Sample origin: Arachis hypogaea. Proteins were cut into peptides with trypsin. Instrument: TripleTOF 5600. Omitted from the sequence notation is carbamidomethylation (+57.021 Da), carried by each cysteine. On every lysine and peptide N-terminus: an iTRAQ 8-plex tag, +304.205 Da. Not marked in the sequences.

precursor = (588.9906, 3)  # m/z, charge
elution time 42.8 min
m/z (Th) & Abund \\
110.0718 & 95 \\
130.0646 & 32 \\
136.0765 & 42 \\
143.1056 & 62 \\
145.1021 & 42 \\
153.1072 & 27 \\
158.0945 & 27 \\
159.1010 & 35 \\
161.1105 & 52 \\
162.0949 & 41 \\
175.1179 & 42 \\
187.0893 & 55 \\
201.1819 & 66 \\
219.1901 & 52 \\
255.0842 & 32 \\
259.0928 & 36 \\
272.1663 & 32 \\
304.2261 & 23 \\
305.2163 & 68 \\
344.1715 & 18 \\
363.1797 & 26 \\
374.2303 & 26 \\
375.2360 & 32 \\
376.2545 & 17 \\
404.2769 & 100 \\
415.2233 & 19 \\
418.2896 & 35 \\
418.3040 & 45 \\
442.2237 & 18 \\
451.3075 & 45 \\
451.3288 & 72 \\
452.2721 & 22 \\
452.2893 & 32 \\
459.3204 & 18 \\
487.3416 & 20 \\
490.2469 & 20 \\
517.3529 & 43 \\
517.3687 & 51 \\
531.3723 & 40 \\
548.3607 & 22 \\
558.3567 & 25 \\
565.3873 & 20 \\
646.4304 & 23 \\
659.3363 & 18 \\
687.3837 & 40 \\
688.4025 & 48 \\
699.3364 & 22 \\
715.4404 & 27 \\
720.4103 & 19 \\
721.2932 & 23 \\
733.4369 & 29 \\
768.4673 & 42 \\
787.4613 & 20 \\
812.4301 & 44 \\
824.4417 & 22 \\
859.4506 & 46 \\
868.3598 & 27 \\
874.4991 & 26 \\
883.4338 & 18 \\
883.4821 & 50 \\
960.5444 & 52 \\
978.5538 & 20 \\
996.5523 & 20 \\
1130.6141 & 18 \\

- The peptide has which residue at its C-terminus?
  R = arginine.

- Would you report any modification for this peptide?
  No, there is none to report.

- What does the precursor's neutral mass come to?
  It is 1763.950 Da, since (m/z − 1.00728) × 3 gives that value.

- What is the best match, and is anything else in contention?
  LLDSASSVVVDTVR - secure

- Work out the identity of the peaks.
  y1 +R (175.1179); y3 +TV (375.2360); y6 +VVD (688.4025); y7 +V (787.4613); y8 +S (874.4991); b1 +L (418.2896); b2 +L (531.3723); b4 +DS (733.4369); b7 +ASS (978.5538); y1-NH3 (158.0945); b4-H2O (715.4404); b7-H2O (960.5444)

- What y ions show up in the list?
  y1, y3, y6, y7 and y8.

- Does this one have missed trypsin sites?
  No missed sites.